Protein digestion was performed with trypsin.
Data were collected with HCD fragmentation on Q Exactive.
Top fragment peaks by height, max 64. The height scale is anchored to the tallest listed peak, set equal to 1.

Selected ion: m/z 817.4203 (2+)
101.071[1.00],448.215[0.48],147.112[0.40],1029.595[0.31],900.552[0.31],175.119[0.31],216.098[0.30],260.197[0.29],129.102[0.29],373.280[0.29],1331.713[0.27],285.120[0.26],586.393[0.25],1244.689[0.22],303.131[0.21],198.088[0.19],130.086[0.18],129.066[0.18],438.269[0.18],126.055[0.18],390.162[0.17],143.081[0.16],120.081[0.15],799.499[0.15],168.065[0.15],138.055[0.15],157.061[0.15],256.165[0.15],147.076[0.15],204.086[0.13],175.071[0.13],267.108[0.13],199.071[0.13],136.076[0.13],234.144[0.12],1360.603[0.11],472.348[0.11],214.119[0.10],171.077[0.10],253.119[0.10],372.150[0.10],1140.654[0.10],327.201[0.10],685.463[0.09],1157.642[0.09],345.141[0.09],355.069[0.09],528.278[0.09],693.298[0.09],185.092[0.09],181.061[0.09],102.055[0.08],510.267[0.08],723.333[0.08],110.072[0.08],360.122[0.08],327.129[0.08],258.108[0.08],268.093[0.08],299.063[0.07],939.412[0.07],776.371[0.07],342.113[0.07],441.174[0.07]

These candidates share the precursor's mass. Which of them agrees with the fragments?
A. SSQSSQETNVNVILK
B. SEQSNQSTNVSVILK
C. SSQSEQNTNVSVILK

Answer: A (SSQSSQETNVNVILK). b and y ions with a match: 15 for A, 5 for B and 9 for C.

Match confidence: 0.99
Annotation:
- 147.11: y1 +K
- 260.20: y2 +L
- 373.28: y3 +I
- 472.35: y4 +V
- 586.39: y5 +N
- 685.46: y6 +V
- 799.50: y7 +N
- 900.55: y8 +T
- 1029.60: y9 +E
- 1157.64: y10 +Q
- 1244.69: y11 +S
- 1331.71: y12 +S
- 175.07: b2 +SS
- 303.13: b3 +Q
- 390.16: b4 +S
- 129.10: y1-H2O
- 130.09: y1-NH3
- 157.06: b2-H2O
- 285.12: b3-H2O
- 372.15: b4-H2O
- 147.08: a2
- 327.13: internal SQE-H2O
- 327.20: internal NVI
- 345.14: internal SQE
- 101.07: imm. Q
- 102.06: imm. E